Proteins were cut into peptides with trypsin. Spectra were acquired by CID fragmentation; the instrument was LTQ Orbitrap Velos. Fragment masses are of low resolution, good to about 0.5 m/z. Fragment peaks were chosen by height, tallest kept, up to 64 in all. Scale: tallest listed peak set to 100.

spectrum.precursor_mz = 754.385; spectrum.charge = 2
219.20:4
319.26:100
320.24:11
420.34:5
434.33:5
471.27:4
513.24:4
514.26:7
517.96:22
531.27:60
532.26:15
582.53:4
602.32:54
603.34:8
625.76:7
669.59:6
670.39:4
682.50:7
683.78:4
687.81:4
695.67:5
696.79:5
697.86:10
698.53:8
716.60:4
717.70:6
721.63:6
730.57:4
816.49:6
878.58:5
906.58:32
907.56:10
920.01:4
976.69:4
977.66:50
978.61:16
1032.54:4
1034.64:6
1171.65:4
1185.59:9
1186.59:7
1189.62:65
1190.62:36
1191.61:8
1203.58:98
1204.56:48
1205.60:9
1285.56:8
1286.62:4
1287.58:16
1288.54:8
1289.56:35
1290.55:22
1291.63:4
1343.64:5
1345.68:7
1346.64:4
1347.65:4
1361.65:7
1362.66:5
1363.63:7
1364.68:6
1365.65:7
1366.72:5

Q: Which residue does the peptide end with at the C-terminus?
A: That is arginine (R).

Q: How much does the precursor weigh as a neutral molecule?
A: First m/z − 1.00728, then × 2: 1506.755 Da.

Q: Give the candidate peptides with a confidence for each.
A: (ac)-AGSSEK(itraq8)APDSGR (99%)

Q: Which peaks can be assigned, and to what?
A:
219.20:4 ?
319.26:100 y3
320.24:11 ?
420.34:5 ?
434.33:5 y4
471.27:4 ?
513.24:4 y5-18
514.26:7 y5-17
517.96:22 y7^2
531.27:60 y5
532.26:15 y5 M+1
582.53:4 y8^2
602.32:54 y6
603.34:8 y6 M+1
625.76:7 ?
669.59:6 y10^2
670.39:4 ?
682.50:7 ?
683.78:4 ?
687.81:4 ?
695.67:5 ?
696.79:5 ?
697.86:10 y11^2
698.53:8 ?
716.60:4 ?
717.70:6 ?
721.63:6 ?
730.57:4 ?
816.49:6 ?
878.58:5 a6
906.58:32 b6
907.56:10 b6 M+1
920.01:4 ?
976.69:4 ?
977.66:50 b7
978.61:16 b7 M+1
1032.54:4 ?
1034.64:6 y7
1171.65:4 b9-18
1185.59:9 ?
1186.59:7 ?
1189.62:65 b9
1190.62:36 b9 M+1
1191.61:8 ?
1203.58:98 ?
1204.56:48 ?
1205.60:9 ?
1285.56:8 ?
1286.62:4 ?
1287.58:16 ?
1288.54:8 ?
1289.56:35 ?
1290.55:22 ?
1291.63:4 ?
1343.64:5 ?
1345.68:7 ?
1346.64:4 ?
1347.65:4 ?
1361.65:7 ?
1362.66:5 ?
1363.63:7 ?
1364.68:6 ?
1365.65:7 ?
1366.72:5 ?

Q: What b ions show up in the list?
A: b6, b7 and b9.